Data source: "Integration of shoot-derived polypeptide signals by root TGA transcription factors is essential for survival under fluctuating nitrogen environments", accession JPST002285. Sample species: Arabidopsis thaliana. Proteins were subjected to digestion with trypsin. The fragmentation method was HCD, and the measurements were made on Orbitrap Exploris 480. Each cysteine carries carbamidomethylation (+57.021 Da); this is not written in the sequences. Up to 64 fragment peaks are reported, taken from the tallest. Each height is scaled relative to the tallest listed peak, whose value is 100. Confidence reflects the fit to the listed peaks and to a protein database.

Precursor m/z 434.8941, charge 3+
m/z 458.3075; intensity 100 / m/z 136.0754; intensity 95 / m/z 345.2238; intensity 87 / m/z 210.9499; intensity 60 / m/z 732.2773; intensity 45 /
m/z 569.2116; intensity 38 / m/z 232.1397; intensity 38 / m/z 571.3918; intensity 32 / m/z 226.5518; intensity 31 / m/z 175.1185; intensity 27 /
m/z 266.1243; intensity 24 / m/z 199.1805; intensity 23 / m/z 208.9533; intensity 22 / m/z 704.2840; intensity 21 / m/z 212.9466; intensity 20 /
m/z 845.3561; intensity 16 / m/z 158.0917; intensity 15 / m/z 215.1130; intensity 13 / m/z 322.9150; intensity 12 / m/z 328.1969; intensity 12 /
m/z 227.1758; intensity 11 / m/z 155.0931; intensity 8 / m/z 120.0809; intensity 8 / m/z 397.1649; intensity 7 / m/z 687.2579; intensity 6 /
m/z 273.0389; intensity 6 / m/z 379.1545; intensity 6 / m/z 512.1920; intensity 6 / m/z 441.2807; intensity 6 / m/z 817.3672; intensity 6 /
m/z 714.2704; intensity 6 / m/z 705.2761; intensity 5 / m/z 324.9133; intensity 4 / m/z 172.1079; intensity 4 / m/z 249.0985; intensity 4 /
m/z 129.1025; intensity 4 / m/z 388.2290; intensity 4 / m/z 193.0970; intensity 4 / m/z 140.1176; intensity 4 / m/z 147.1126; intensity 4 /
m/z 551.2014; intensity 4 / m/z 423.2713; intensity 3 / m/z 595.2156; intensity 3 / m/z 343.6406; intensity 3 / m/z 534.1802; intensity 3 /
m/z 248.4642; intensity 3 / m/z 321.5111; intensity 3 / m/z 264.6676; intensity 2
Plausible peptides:
1) HQMDGYLLLGR: 0.99
Modified residues: none
Molecular formula: C57H91N17O16S
Bonds covered: 9 of 10
Order taken from the database: H1-Q2
Peaks accounted for: {"Imm-Y": 136.0754, "y1-NH3": 158.0917, "y1": 175.1185, "internal LL-CO": 199.1805, "y2-NH3": 215.1130, "internal LL": 227.1758, "y2": 232.1397, "b2-NH3": 249.0985, "b2": 266.1243, "y3-NH3": 328.1969, "y3": 345.2238, "b3-H2O": 379.1545, "b3": 397.1649, "y4-NH3": 441.2807, "y4": 458.3075, "b4": 512.1920, "b5-H2O": 551.2014, "b5": 569.2116, "y5": 571.3918, "a6": 704.2840, "b6-H2O": 714.2704, "b6": 732.2773, "a7": 817.3672, "b7": 845.3561}